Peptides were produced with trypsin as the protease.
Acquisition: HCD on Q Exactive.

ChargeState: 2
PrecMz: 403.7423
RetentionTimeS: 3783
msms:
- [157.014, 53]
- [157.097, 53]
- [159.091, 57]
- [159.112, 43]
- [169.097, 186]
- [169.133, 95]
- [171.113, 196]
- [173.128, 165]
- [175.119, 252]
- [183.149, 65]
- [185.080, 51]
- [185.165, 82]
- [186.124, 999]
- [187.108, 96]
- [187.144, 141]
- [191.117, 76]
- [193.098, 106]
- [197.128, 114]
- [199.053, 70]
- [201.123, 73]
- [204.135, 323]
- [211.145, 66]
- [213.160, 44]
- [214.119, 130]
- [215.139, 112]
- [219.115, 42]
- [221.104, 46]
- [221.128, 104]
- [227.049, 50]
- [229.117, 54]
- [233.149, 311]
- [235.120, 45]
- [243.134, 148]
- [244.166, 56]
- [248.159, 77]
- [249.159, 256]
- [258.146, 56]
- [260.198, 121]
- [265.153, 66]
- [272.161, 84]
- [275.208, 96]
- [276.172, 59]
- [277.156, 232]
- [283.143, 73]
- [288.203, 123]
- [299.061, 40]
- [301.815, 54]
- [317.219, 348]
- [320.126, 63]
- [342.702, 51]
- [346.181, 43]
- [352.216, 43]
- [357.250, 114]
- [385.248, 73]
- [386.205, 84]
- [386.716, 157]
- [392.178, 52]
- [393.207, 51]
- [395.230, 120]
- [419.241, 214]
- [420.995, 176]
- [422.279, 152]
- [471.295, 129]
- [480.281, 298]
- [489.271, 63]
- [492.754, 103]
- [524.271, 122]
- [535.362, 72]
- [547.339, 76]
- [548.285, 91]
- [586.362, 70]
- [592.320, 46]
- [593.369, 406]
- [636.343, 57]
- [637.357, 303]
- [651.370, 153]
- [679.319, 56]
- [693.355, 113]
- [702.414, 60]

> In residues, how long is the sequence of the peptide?
Residue count: 7.

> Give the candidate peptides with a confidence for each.
NVLYIGK
Est. probability: 0.85
Lower-ranked matches: another sequence or form [0.15]

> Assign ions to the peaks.
204.135 [y2]; 317.219 [y3]; 480.281 [y4]; 593.369 [y5]; 214.119 [b2]; 187.108 [y2-NH3]; 186.124 [a2]; 395.230 [p-NH3²⁺]

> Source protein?
Spermatogenesis-associated protein 20-like TRX domain-containing protein (aq_2146, O67902), residues 373 to 379.

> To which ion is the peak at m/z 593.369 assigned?
The ion y5 accounts for m/z 593.369: the last 5 residues (LYIGK), charge 1+.

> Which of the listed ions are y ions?
y2, y3, y4 and y5.

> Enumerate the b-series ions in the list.
b2.